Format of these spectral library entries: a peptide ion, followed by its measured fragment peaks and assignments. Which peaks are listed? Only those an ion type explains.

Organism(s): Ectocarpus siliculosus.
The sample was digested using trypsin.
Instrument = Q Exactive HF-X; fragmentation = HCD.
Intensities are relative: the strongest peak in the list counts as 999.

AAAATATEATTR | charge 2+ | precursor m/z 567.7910
102.055	98	immonium E
115.087	358	a2
143.082	872	b2
173.092	164	internal AT
175.119	413	y1
214.119	999	b3
226.120	179	internal AAT-H2O
244.130	128	internal AAT
257.161	153	a4
285.156	181	b4
315.166	181	internal AAAT
368.195	220	b5-H2O
386.204	132	b5
416.713	199	y8-H2O^2+
448.252	232	y4
452.228	209	y9-H2O^2+
487.746	121	y10-H2O^2+
577.297	208	y5
678.342	589	y6
749.377	643	y7
850.426	805	y8
921.461	314	y9
992.501	188	y10
Chance of being right: 0.99

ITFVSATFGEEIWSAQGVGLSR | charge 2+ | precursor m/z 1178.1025
175.119	195	y1
197.128	159	b2-H2O
201.124	89	internal LS
215.139	116	b2
262.151	228	y2
344.197	528	b3-H2O
348.191	122	internal TFV
362.207	172	b3
432.256	429	y4
461.273	136	b4
588.349	377	y6
702.373	112	b7-H2O
716.400	184	y7
787.450	226	y8
857.444	88	y9-NH3
874.473	596	y9
1060.553	867	y10
1062.536	122	y20-NH3^2+
1173.635	348	y11
1182.553	112	b11
1302.684	344	y12
1431.711	233	y13
1488.746	999	y14
1635.808	601	y15
1736.860	528	y16
1807.920	232	y17
1894.942	510	y18
1993.968	92	y19
Chance of being right: 0.99

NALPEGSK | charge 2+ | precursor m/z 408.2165
70.066	725	immonium P
84.081	128	immonium K-NH3
86.097	833	immonium L/I
87.056	251	a1
102.055	71	immonium E
129.102	421	y1-H2O
130.087	184	y1-NH3
147.113	362	y1
158.093	640	a2
186.087	491	b2
199.107	98	internal PE-CO
227.102	140	internal PE
259.136	217	y5^2+
281.161	63	b3-H2O
291.167	239	y3
299.172	241	b3
342.190	152	y7-H2O^2+
351.195	779	y7^2+
371.154	74	internal PEGS
420.210	80	y4
499.251	72	y5-H2O
517.263	999	y5
630.347	187	y6
Chance of being right: 0.99

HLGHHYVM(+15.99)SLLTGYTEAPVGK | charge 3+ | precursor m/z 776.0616
169.134	145	internal PV-CO
197.129	129	internal PV
204.135	313	y2
223.156	216	a2
251.151	295	b2
291.649	111	b5^2+
373.177	219	b6^2+
400.256	999	y4
422.715	187	b7^2+
445.231	156	b4
471.294	313	y5
496.231	421	b8^2+
530.744	801	b9-H2O^2+
539.749	633	b9^2+
554.294	179	a5
582.293	689	b5
587.286	498	b10-H2O^2+
596.291	386	b10^2+
600.339	162	y6
652.833	202	b11^2+
694.350	129	b12-H2O^2+
701.386	290	y7
731.865	98	b13^2+
745.347	204	b6
844.422	185	b7
864.446	202	y8
921.469	580	y9
1022.517	728	y10
1135.597	406	y11
Chance of being right: 0.99

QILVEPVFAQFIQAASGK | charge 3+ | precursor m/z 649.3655
147.113	198	y1
169.133	255	internal PV-CO
185.165	176	internal LV-CO
191.117	200	internal FA-CO
197.129	321	internal PV
200.103	338	internal AQ
204.135	215	y2
213.160	120	internal LV
214.155	309	a2
219.113	232	internal FA
224.140	108	b2-H2O
229.118	141	internal VE
242.150	343	b2
276.134	113	internal QF
291.166	525	y3
326.173	109	internal VEP
338.207	185	b3-NH3
342.204	113	internal LVE
344.196	148	y4-H2O
347.171	254	internal FAQ
355.235	257	b3
362.204	308	y4
389.216	155	internal QFI
415.233	107	y5-H2O
433.241	590	y5
437.277	200	b4-NH3
454.304	188	b4
460.253	119	internal AQFI
466.253	220	y9-H2O^2+
543.291	269	y6-H2O
544.275	412	y6-NH3
561.300	569	y6
565.334	332	b5-H2O
566.322	155	b5-NH3
583.347	582	b5
674.383	789	y7
680.401	178	b6
761.457	324	b7-H2O
762.447	148	b7-NH3
779.464	639	b7
821.451	999	y8
908.517	109	b8-H2O
926.531	203	b8
932.481	309	y9-NH3
949.510	347	y9
1020.547	377	y10
1167.612	256	y11
Chance of being right: 0.99

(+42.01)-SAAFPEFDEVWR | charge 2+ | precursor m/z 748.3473
120.081	525	immonium F
175.119	284	y1
183.077	490	b2-H2O
199.108	83	internal PE-CO
201.087	568	b2
227.102	114	internal PE
244.130	168	a3
245.128	46	internal FP
272.124	999	b3
361.197	49	y2
460.269	49	y3
539.252	197	y8^2+
589.312	119	y4
851.398	145	y6
980.446	113	y7
1060.457	44	y8-NH3
1077.500	999	y8
1224.578	123	y9
Chance of being right: 0.99